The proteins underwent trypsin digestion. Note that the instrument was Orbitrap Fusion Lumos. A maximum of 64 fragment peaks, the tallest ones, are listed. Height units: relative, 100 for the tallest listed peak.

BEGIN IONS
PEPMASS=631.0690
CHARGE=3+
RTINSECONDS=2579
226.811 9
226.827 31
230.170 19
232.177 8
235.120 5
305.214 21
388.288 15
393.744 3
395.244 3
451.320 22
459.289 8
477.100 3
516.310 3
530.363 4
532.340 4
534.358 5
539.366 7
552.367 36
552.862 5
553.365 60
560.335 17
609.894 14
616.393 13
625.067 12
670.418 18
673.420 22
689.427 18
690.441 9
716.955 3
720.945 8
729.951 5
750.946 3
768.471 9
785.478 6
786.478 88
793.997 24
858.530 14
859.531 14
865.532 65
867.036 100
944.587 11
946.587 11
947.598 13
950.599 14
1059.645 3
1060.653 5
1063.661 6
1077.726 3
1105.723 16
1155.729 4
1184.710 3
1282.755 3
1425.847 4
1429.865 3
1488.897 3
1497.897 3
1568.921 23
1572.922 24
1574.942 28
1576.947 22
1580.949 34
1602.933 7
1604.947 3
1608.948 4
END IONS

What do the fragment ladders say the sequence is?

Precursor at m/z 631.0690 and 3+, hence neutral mass 1890.185 Da.

y series from the C-terminal end, starting value H2O + H+ (19.018):
y1 451.320: +432.302 = K(+304.21)
y2 552.367: +101.047 = T
y3 689.427: +137.060 = H
y4 786.478: +97.051 = P
Intact peptide (MH+) less the final y ion: 1104.71 = a gap that this step does not resolve

Stepping through the b ions from the N-terminus, beginning from a proton (1.007):
b2 459.289: +458.282 = a mass that would fit G + P, after taking off the terminal +304.21
b3 560.335: +101.046 = T
b4 673.420: +113.085 = L/I
b5 1105.723: +432.303 = K(+304.21)

Partial sequence: <458.282>TLK(+304.21)PHTK(+304.21). L is written for L/I.

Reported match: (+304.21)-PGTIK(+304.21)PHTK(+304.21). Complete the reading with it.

Gap 458.282 -> (+304.21)-PG (458.281)
Whole peptide: calculated 1890.187 Da, measured 1890.185.

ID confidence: near certain
Peak annotations: 786.478 -> y4, 553.365 -> b5 2+, 552.367 -> y2, 451.320 -> y1, 673.420 -> b4, 305.214 -> tag ion, 689.427 -> y3, 670.418 -> b7 2+, 560.335 -> b3, 1105.723 -> b5, 609.894 -> y5 2+, 625.067 -> prec-H2O 3+, 768.471 -> y4-H2O, 459.289 -> b2, 720.945 -> b8 2+, 534.358 -> y2-H2O, 532.340 -> a3, 393.744 -> y4 2+, 716.955 -> y7 2+, 1077.726 -> a5